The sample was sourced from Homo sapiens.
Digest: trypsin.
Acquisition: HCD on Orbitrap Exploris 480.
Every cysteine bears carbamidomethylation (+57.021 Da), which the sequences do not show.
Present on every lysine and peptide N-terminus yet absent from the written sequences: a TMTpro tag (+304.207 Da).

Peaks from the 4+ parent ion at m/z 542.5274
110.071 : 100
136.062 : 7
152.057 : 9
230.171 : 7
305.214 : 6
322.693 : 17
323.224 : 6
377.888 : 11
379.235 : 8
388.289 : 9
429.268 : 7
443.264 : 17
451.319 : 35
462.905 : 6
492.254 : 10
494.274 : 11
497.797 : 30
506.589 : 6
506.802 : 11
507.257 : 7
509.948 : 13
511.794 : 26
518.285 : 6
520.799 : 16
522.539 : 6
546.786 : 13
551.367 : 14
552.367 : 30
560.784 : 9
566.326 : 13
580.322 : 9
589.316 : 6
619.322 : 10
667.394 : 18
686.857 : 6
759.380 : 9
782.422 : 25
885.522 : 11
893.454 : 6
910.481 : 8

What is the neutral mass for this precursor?
2166.080 Da. Working: subtract the proton mass 1.00728 from the m/z, then multiply by 4.

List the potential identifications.
RNS(+79.97)LQHHQDDTK - 99%

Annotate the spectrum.
y1 451.319
y2 552.367
y3 667.394
y4 782.422
y5 910.481
b5++ 492.254
b6++ 560.784
y5-NH3 893.454
b3-H3PO4++ 322.693
b4-H3PO4++ 379.235
b5-H3PO4 885.522
b5-H3PO4++ 443.264
b6-H3PO4++ 511.794
b7-H3PO4++ 580.322
b10-H3PO4++ 759.380
immonium H 110.071
tag ion 305.214

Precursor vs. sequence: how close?
Calculated m/z: 542.5280; error: -1.1 ppm.